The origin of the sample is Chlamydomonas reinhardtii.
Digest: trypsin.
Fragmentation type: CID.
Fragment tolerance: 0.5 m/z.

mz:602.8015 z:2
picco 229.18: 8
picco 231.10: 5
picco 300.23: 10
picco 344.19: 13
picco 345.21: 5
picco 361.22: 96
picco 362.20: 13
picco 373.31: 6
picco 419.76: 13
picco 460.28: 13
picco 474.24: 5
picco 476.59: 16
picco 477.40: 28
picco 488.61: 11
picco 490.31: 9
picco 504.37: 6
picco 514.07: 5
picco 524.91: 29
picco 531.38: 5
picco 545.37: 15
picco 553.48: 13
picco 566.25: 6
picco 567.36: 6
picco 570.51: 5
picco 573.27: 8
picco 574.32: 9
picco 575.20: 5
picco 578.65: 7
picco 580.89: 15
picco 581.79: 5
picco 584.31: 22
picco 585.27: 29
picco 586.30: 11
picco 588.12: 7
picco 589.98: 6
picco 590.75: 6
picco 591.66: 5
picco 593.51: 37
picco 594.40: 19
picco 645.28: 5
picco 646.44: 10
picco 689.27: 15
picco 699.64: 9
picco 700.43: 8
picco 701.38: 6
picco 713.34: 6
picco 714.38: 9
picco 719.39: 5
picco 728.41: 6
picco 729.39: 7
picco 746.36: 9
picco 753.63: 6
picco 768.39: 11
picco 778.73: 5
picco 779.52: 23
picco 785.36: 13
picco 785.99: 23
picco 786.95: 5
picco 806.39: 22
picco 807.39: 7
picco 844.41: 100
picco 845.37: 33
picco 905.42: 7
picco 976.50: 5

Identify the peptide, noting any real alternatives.
DLAVSDKDWR 99%

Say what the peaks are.
y(2) 361.22; y(5) 719.39; y(6) 806.39; y(7) 905.42; y(8) 976.50; y(9)^2 545.37; b(2) 229.18; b(3) 300.23; b(7) 729.39; b(8) 844.41; y(2)-NH3 344.19; a(6) 573.27; precursor-H2O^2 593.51; y(2) isotope 362.20; y(6) isotope 807.39; b(8) isotope 845.37

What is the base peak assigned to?
At m/z 844.41: b(8), corresponding to the first 8 residues (DLAVSDKD), charge 1+.

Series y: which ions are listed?
y2, y5, y6, y7, y8 and y9.